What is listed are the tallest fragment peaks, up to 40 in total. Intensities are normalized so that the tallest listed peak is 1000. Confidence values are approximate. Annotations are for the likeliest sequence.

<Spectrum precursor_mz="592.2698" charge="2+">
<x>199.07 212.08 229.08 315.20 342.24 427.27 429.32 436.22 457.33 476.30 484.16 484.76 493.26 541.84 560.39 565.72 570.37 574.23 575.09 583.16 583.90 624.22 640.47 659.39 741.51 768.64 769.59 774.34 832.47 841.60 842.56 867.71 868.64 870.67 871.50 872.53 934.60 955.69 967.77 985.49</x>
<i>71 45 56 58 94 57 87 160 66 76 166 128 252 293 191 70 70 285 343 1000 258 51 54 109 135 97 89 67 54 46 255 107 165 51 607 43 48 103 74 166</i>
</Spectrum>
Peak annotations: 429.32 -> y3 +C(+57.02)NK(+8.01), 560.39 -> y4 +M, 659.39 -> y5 +V, 774.34 -> y6 +D, 871.50 -> y7 +P, 436.22 -> y7++, 985.49 -> y8 +N, 493.26 -> y8++, 541.84 -> y9++ +P, 199.07 -> b2 +TP, 427.27 -> y7-H2O++, 583.16 -> precursor-H2O++, 872.53 -> y7 13C
Peptide matches:
* TPNPDVMC(+57.02)NK(+8.01), probability 99%
Mods: carbamidomethylation on C8 and a heavy SILAC label on K10
Theoretical neutral mass: 1182.5253 Da
Precursor mass error: -0.2 ppm
Matched intensity: 50%
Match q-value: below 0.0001
From protein: tRNA-specific 2-thiouridylase MnmA (mnmA, A6QHG3)
Protein positions: 95-104
Organism: Staphylococcus aureus
Precursor neutral mass: 1182.525 Da
Order not fixed by the main ion series: C8-K10

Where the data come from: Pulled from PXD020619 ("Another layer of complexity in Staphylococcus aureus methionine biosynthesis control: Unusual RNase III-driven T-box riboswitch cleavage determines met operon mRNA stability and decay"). The specimen is from Staphylococcus aureus subsp. aureus str. Newman. Sample details: strain: Newman; material: cells; medium: chemically defined medium without methionine; treatment: methionine addition after methionine deprivation; dose: 10 mM methionine. The digestion used trypsin. Expect fragment mass errors of up to 0.5 m/z.